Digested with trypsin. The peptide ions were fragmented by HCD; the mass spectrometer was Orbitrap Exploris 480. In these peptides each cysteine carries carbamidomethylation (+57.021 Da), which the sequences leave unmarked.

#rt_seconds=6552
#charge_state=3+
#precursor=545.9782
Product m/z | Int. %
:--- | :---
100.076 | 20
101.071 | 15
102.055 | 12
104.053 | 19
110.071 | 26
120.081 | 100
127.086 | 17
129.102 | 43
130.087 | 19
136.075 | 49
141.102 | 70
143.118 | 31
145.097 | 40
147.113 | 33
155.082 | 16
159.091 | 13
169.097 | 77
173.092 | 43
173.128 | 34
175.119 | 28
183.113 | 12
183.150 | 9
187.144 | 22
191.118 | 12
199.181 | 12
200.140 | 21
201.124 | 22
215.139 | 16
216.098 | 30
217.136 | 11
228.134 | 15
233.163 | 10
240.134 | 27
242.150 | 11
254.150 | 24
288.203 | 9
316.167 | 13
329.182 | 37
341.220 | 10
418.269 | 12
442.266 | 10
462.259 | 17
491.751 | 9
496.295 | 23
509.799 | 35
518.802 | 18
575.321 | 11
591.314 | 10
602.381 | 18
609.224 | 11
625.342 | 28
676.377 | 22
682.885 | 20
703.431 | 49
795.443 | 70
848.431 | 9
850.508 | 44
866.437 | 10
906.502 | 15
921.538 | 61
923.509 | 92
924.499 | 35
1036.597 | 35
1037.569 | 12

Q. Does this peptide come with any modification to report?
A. No, nothing to report.

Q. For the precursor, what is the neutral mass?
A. 1634.913 Da, where the mass equals 3 times (m/z − 1.00728).

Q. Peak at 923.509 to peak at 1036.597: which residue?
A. The residue mass of leucine or isoleucine (L/I) is 113.084, which matches the gap of 113.088.

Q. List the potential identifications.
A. ATVTNLIQGLEAHLR
Estimated confidence: 99%

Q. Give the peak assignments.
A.
  175.119 y1
  288.203 y2
  496.295 y4
  625.342 y5
  795.443 y7
  923.509 y8
  462.259 y8++
  1036.597 y9
  518.802 y9++
  682.885 y12++
  173.092 b2
  509.799 y9-H2O++
  155.082 b2-H2O
  254.150 b3-H2O
  145.097 a2
  329.182 internal-TNL
  341.220 internal-NLI
  442.266 internal-TNLI
  101.071 Q immonium
  102.055 E immonium
  110.071 H immonium

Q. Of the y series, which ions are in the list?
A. y1, y2, y4, y5, y7, y8, y9 and y12.

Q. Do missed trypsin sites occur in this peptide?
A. No missed cleavages.